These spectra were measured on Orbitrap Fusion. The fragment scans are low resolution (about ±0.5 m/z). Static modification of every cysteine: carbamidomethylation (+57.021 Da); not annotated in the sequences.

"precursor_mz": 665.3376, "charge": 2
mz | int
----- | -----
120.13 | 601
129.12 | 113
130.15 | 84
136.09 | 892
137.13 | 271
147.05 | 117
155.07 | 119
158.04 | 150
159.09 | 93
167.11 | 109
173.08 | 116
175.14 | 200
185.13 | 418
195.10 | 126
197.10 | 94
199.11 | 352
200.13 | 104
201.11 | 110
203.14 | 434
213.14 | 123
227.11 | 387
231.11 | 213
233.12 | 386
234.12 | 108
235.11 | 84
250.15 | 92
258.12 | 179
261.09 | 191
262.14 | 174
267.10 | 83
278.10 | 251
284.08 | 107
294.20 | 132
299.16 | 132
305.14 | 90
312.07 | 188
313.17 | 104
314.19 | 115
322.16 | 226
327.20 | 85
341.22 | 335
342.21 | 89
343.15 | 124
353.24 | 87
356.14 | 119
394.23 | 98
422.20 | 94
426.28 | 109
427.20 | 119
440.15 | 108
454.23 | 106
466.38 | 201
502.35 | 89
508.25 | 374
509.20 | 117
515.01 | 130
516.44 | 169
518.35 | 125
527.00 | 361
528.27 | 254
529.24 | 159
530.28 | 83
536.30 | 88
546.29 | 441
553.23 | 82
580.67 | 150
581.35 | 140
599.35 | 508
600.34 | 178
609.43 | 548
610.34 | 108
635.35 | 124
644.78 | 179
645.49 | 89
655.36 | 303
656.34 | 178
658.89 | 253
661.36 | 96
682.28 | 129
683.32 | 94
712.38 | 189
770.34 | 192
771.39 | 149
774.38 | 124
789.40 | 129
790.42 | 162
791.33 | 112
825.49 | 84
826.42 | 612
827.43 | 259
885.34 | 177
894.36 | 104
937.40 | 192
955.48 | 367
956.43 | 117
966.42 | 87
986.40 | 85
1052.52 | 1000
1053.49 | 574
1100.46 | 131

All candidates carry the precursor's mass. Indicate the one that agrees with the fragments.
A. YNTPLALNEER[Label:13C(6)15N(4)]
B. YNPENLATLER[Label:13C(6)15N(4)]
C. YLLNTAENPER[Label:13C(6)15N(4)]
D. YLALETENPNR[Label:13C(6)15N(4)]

B, sequence YNPENLATLER[Label:13C(6)15N(4)].

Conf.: high
Fragment ions:
- 167.11: y_1-H2O
- 185.13: y_1
- 250.15: a_2
- 261.09: b_2-NH3
- 278.10: b_2
- 314.19: y_2
- 427.20: y_3
- 527.00: y_9++
- 528.27: y_4
- 581.35: y_5-H2O
- 599.35: y_5
- 600.34: y_5 M+1
- 712.38: y_6
- 826.42: y_7
- 827.43: y_7 M+1
- 885.34: b_8-H2O
- 955.48: y_8
- 956.43: y_8 M+1
- 1052.52: y_9
- 1053.49: y_9 M+1